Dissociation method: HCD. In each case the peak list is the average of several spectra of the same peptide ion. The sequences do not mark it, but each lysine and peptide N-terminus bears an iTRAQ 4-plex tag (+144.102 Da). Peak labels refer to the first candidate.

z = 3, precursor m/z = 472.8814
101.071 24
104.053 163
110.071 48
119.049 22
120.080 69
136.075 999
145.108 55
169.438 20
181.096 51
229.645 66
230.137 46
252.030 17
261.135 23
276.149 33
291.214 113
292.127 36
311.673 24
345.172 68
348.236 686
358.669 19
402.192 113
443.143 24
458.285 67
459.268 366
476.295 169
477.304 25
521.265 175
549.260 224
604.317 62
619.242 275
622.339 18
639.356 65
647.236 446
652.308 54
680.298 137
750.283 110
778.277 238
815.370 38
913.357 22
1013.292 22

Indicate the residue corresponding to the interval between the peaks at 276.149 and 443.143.
It works out to 166.994, which fits serine (S) with phosphorylation (residue mass 166.998).

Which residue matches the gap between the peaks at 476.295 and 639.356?
That is a gap of 163.061, so it matches tyrosine (Y) (residue mass 163.063).

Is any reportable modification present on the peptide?
Yes. To be listed: phosphorylation on S2.

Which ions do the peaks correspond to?
291.214  y1 +K
348.236  y2 +G
476.295  y3 +Q
639.356  y4 +Y
276.149  b1 +M
443.143  b2 +S[Phospho]
647.236  b4 +GF
778.277  b5 +M
458.285  y3-H2O
459.268  y3-NH3
230.137  y3-NH3 2+
345.172  b2-H3PO4
402.192  b3-H3PO4
549.260  b4-H3PO4
680.298  b5-H3PO4
619.242  a4
750.283  a5
292.127  internal-YQ
101.071  immonium Q
104.053  immonium M
120.080  immonium F
136.075  immonium Y
145.108  tag ion
477.304  y3 isotope

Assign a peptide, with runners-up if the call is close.
1) MS[Phospho]GFMYQGK | 99%

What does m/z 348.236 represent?
The peak at m/z 348.236 belongs to y2, i.e. the last 2 residues (GK), charge 1+.